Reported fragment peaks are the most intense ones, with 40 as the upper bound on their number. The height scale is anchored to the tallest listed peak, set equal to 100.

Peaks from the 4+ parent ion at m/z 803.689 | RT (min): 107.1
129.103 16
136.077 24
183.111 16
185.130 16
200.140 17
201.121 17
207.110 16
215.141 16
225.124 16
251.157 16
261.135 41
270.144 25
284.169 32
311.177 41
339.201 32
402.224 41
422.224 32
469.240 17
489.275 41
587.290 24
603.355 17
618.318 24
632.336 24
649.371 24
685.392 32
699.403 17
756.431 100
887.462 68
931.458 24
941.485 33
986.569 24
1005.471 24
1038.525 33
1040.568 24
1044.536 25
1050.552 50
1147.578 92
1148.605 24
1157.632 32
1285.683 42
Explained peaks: 489.275: y5, 699.403: y7, 756.431: y8, 887.462: y9, 1050.552: y10, 1147.578: y11, 1044.536: b10, 1157.632: b11, 1285.683: b12, 339.201: internal LQP, 136.077: immonium Y
Peptide call: GELSTIKSEVLQPIQNLTIPYMGPISGGLR 90%
Species: Cyprinus carpio

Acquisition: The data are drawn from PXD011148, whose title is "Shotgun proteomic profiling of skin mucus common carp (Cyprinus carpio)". Organism(s): Cyprinus carpio. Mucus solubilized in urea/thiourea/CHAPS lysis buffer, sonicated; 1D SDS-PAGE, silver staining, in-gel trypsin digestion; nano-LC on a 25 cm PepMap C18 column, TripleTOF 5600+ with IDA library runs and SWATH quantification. Sample conditions: material: skin mucus; treatment: Ichthyophthirius multifiliis exposure by cohabitation; time: 9 days post-exposure; group: exposed 9 days. Digested with trypsin. Spectra were acquired on TripleTOF 5600.